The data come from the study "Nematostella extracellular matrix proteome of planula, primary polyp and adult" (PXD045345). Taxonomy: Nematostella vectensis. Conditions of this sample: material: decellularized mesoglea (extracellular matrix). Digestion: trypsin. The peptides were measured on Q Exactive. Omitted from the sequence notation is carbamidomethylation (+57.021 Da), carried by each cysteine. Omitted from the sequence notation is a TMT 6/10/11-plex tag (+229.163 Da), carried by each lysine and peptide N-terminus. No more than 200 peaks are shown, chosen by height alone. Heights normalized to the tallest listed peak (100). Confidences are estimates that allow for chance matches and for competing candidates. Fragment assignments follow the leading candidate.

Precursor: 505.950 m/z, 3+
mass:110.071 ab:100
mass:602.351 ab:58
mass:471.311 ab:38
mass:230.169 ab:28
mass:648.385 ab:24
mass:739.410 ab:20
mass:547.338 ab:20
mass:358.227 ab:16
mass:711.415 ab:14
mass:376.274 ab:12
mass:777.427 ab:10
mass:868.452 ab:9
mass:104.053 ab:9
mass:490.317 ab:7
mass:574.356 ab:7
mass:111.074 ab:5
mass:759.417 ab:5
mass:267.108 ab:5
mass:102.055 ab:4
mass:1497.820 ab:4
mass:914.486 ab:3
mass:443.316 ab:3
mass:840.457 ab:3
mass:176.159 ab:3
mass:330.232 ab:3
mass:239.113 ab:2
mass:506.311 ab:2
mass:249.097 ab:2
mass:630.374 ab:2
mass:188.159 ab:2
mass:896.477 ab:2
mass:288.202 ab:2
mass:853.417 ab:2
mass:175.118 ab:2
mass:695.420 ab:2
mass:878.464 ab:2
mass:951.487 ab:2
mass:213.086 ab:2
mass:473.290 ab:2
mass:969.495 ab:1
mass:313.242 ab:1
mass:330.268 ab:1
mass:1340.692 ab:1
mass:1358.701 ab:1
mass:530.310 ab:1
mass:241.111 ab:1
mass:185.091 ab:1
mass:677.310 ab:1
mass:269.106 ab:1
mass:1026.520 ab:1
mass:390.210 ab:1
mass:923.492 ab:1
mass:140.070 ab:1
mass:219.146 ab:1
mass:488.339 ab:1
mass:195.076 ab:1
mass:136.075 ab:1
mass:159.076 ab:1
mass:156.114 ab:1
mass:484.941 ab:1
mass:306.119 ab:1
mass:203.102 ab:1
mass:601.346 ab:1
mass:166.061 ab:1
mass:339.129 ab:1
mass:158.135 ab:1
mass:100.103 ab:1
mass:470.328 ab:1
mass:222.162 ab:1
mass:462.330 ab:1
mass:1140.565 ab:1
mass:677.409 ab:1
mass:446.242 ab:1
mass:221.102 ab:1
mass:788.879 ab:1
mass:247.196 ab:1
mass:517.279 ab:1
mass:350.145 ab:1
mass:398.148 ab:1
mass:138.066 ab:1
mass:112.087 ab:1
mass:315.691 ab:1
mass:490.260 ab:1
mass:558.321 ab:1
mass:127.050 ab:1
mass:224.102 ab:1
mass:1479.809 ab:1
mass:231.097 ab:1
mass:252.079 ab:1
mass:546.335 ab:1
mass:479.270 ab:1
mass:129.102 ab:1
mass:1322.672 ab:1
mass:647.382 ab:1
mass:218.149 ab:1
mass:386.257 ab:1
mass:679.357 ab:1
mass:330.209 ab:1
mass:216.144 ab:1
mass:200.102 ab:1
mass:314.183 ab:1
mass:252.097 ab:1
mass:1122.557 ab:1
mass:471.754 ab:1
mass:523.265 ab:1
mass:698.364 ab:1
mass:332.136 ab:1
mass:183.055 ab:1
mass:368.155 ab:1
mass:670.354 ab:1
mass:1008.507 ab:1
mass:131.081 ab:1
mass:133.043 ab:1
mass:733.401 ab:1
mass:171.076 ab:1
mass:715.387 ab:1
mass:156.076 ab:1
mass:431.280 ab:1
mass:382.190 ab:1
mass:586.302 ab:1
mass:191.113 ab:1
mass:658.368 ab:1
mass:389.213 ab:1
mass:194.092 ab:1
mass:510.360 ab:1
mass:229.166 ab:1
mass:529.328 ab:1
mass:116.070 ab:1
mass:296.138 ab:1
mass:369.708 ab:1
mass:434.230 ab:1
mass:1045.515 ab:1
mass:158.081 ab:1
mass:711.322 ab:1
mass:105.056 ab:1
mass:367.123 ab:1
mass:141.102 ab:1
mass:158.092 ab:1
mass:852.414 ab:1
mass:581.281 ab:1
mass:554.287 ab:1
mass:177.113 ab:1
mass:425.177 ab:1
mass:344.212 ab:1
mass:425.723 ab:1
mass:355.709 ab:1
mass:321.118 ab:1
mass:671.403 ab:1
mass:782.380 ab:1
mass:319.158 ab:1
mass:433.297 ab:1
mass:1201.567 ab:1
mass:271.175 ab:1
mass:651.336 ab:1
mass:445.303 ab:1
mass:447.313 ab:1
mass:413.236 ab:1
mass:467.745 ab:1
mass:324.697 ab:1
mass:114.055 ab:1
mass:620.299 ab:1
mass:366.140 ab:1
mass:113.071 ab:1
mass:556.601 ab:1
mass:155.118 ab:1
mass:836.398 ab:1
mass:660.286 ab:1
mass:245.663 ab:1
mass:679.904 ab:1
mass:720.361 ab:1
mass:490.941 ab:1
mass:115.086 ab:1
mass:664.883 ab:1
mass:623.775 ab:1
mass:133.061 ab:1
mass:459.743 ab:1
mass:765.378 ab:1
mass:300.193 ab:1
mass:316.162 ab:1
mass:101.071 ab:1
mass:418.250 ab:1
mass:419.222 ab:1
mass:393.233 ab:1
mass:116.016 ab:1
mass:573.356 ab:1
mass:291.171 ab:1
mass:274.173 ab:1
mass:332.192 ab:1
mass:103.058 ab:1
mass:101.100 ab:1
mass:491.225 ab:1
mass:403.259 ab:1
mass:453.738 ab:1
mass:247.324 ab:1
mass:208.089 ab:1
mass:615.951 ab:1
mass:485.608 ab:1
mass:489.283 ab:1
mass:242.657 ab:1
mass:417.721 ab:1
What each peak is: 101.071 -> imm. Q; 102.055 -> imm. E; 103.058 -> imm. E iso1; 104.053 -> imm. M; 105.056 -> imm. M iso1; 110.071 -> imm. H; 111.074 -> imm. H iso1; 131.081 -> internal TG-CO; 159.076 -> internal TG; 203.102 -> internal ET-CO; 213.086 -> internal ET-H2O; 230.169 -> whole tag; 231.097 -> internal ET; 239.113 -> internal HE-CO; 241.111 -> internal MH-CO; 245.663 -> y2++; 249.097 -> internal HE-H2O; 267.108 -> internal HE; 269.106 -> internal MH; 274.173 -> y3++; 315.691 -> y4-H2O++; 324.697 -> y4++; 330.232 -> a1+; 350.145 -> internal HET-H2O; 358.227 -> b1+; 368.155 -> internal HET; 376.274 -> y1+; 382.190 -> internal LMH; 398.148 -> internal MHE; 425.177 -> internal HETG; 425.723 -> b5-H2O++; 443.316 -> a2+; 471.311 -> b2+; 473.290 -> y2-NH3+; 490.317 -> y2+; 523.265 -> y7++; 529.328 -> y3-H2O+; 530.310 -> y3-NH3+; 547.338 -> y3+; 574.356 -> a3+; 602.351 -> b3+; 630.374 -> y4-H2O+; 648.385 -> y4+; 711.415 -> a4+; 739.410 -> b4+; 759.417 -> y5-H2O+; 777.427 -> y5+; 840.457 -> a5+; 868.452 -> b5+; 896.477 -> y6-H2O+; 914.486 -> y6+; 951.487 -> b6-H2O+; 969.495 -> b6+; 1008.507 -> b7-H2O+; 1026.520 -> b7+; 1122.557 -> b8-H2O+; 1140.565 -> b8+
ID: QLMHETGNK [0.99]
Modifications: only the fixed ones | Chemical formula: C59[13C]8H112N16[15N]2O19S | Matched intensity: 85% | Bond coverage: 8 of 8 | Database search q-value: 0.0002 | Taxon: Nematostella vectensis | Observed mass: 1514.828 Da | Stretches of unproven order: none